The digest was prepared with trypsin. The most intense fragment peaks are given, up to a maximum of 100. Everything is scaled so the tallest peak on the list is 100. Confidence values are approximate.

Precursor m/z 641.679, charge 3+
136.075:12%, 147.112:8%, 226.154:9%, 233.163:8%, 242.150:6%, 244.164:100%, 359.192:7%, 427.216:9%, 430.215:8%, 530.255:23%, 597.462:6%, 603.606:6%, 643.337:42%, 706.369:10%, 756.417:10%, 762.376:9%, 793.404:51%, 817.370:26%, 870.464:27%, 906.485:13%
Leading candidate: [Carbamidomethyl]-KAGTDLLNFLSSFIDPK (possible, 55%); alternatively K[Carbamidomethyl]AGTDLLNFLSSFIDPK (unlikely, 15%)
Precursor neutral mass: 1922.015 Da
What each peak is (first sequence): 147.112: y1, 226.154: y2-18, 244.164: y2, 359.192: y3, 427.216: b8-17(2+), 530.255: b5, 643.337: b6, 706.369: y6, 756.417: b7, 793.404: y7, 870.464: b8, 906.485: y8